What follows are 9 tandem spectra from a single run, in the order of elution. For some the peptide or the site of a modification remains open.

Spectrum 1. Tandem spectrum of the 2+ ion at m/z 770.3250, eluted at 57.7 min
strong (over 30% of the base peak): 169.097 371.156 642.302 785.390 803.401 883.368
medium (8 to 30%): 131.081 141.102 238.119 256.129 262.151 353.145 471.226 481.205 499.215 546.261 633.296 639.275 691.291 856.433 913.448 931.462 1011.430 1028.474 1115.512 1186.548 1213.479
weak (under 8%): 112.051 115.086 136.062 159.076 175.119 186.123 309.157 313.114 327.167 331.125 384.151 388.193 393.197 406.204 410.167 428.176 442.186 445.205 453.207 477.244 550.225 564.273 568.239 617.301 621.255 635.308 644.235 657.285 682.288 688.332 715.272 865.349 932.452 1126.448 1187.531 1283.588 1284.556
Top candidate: SAPASDGAPAAS(+79.97)AGSSR
ID confidence: 98%
Peak labels: 131.081 a(2), 141.102 internal AP-CO, 159.076 b(2), 169.097 internal AP, 175.119 y(1), 238.119 b(3)-H2O, 256.129 b(3), 262.151 y(2), 309.157 b(4)-H2O, 327.167 b(4), 331.125 internal ASDG, 371.156 internal PASD, 388.193 y(4)-H2O, 393.197 y(9)-H3PO4++, 406.204 y(4), 428.176 internal PASDG, 442.186 y(9)++, 477.244 y(5), 499.215 internal PASDGA, 546.261 y(6)-H3PO4, 568.239 b(7)-H2O, 617.301 y(7)-H3PO4, 639.275 b(8)-H2O, 642.302 y(15)-H3PO4++, 644.235 y(6), 657.285 b(8), 682.288 y(15)-H2O++, 688.332 y(8)-H3PO4, 691.291 y(15)++, 715.272 y(7), 785.390 y(9)-H3PO4, 856.433 y(10)-H3PO4, 865.349 y(9)-H2O, 883.368 y(9), 913.448 y(11)-H3PO4, 1011.430 y(11), 1028.474 y(12)-H3PO4, 1115.512 y(13)-H3PO4, 1126.448 y(12), 1186.548 y(14)-H3PO4, 1213.479 y(13), 1283.588 y(15)-H3PO4

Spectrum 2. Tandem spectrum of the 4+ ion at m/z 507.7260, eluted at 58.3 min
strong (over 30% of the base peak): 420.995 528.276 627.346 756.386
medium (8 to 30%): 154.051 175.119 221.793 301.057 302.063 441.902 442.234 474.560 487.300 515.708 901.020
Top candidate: LREEVEQNGDGM(+15.99)S(+79.97)PSKR
ID confidence: 90%
Peak labels: 175.119 y(1), 487.300 y(4), 515.708 y(9)++, 528.276 b(4), 627.346 b(5), 756.386 b(6)

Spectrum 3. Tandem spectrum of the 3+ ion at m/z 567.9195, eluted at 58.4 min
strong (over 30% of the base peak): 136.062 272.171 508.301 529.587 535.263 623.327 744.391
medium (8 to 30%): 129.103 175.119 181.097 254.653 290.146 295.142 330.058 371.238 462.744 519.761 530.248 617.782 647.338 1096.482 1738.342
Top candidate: NNRQENGS(+79.97)VDHVPR
ID confidence: 90%
Peak labels: 175.119 y(1), 254.653 y(4)++, 272.171 y(2), 371.238 y(3), 508.301 y(4), 535.263 p-H3PO4+++, 623.327 y(5), 1096.482 b(10)-H3PO4

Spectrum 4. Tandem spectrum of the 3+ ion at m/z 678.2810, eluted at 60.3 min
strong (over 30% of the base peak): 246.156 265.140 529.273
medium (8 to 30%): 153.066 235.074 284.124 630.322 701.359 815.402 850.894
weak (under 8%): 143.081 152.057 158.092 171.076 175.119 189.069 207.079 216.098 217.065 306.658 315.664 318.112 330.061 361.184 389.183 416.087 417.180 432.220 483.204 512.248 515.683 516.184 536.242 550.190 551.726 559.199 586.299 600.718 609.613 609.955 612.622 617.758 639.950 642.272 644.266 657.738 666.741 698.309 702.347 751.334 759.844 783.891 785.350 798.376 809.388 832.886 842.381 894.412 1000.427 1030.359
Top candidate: M(+15.99)ST(+79.97)VDREDSTNATPADAR
ID confidence: 95%
Peak labels: 158.092 y(1)-NH3, 171.076 b(2)-CH4SO, 175.119 y(1), 207.079 a(2), 216.098 internal TN, 217.065 b(2)-H2O, 235.074 b(2), 246.156 y(2), 265.140 y(5)++, 284.124 internal PAD, 306.658 y(6)-H2O++, 315.664 y(6)++, 318.112 b(3)-H3PO4, 361.184 y(3), 416.087 b(3), 417.180 b(4)-H3PO4, 432.220 y(4), 512.248 y(5)-NH3, 515.683 b(8)++, 516.184 b(8)++ iso1, 529.273 y(5), 550.190 b(9)-H2O++, 559.199 b(9)++, 600.718 b(10)-H2O++, 617.758 b(11)-H3PO4++, 630.322 y(6), 657.738 b(11)-H2O++, 666.741 b(11)++, 701.359 y(7), 751.334 y(14)-NH3++, 759.844 y(14)++, 798.376 y(8)-NH3, 815.402 y(8), 850.894 y(16)-H3PO4++, 894.412 y(17)-H3PO4++, 1030.359 b(8)

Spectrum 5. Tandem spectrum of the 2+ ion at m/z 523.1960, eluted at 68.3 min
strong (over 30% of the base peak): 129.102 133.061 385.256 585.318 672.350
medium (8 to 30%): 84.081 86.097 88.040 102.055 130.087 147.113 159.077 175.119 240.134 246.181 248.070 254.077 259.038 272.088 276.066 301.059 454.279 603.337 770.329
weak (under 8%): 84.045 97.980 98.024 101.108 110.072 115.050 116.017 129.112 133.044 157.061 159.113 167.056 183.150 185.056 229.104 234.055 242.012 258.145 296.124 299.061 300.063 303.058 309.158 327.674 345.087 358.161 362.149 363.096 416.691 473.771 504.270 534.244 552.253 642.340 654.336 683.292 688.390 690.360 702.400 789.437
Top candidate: DC(+57.02)SMS(+79.97)PIR
ID confidence: 99%
Peak labels: 86.097 immonium L/I, 88.040 a(1), 129.112 immonium R, 133.044 immonium C(cam), 175.119 y(1), 248.070 a(2), 276.066 b(2), 345.087 b(3)-H2O, 363.096 b(3), 385.256 y(3), 416.691 y(7)-H3PO4++, 454.279 y(4)-H3PO4, 534.244 y(4)-H2O, 552.253 y(4), 585.318 y(5)-H3PO4, 672.350 y(6)-H3PO4, 683.292 y(5), 770.329 y(6)

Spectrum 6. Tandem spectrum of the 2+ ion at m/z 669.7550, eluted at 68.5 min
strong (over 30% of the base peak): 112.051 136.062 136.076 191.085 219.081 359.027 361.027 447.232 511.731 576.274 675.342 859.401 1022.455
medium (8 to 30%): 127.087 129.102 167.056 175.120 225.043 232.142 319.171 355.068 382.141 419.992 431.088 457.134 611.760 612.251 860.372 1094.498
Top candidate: M(+15.99)AYS(+79.97)DVEGASGR
ID confidence: 99%
Peak labels: 136.076 immonium Y, 175.120 y(1), 191.085 a(2), 219.081 b(2), 232.142 y(2), 319.171 y(3), 382.141 b(3), 447.232 y(5), 511.731 y(10)-H3PO4++, 576.274 y(6), 675.342 y(7), 859.401 y(9)-H3PO4, 1022.455 y(10)-H3PO4

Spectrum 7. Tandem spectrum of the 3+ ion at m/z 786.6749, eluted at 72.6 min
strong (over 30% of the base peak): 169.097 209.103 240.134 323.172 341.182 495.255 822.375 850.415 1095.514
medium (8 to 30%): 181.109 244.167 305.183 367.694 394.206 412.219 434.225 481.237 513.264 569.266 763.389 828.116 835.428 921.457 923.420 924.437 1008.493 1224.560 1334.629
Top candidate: AHS(+79.97)TNSKDNVESSASDTLESAK
ID confidence: 40%
Next best: AHSTNS(+79.97)KDNVESSASDTLESAK (30%); AHST(+79.97)NSKDNVESSASDTLESAK (20%)
Same sequence; the site is what is uncertain.
Peak labels under the best match: 181.109 a(2), 209.103 b(2), 305.183 y(3), 434.225 y(4), 763.389 y(7), 850.415 y(8), 921.457 y(9), 1008.493 y(10), 1095.514 y(11), 1224.560 y(12)

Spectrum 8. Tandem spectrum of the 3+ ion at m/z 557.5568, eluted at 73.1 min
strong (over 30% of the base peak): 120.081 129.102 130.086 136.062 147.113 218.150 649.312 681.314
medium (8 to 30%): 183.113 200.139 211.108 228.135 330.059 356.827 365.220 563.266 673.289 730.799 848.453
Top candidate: INS(+79.97)GGM(+15.99)S(+79.97)PEKEFAK
ID confidence: 90%
Peak labels: 120.081 immonium F, 129.102 y(1)-H2O, 130.086 y(1)-NH3, 147.113 y(1), 183.113 y(3)++, 200.139 a(2), 211.108 b(2)-NH3, 218.150 y(2), 228.135 b(2), 365.220 y(3), 848.453 y(7)

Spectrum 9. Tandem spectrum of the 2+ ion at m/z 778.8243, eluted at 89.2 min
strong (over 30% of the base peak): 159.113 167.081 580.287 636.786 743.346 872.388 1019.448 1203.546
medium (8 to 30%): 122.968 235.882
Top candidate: SVS(+79.97)PSFEYYQNR
ID confidence: 95%
Peak labels: 159.113 a(2), 580.287 y(4), 636.786 y(10)-H3PO4++, 743.346 y(5), 872.388 y(6), 1019.448 y(7), 1203.546 y(9)

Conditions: Biological source: Caenorhabditis elegans. The study asks how C. elegans encodes a learned salt concentration, and seeks neuronal targets of the kinase PKC-1. Neuron-specific proteins were biotinylated by pan-neuronal TurboID and enriched with streptavidin. Total and phosphopeptide profiles were then compared between pkc-1 loss-of-function mutants and worms expressing gain-of-function pkc-1 pan-neuronally, in triplicate. Sample details: material: whole animals, neuronal proteins labelled by TurboID; genotype: pkc-1(nj3) loss of function; pan-neuronal TurboID; time: young adult; extract: streptavidin-enriched proteins, phosphopeptides. Protease used: trypsin. Mass spectrometer: Q Exactive HF. Fragmentation method: HCD.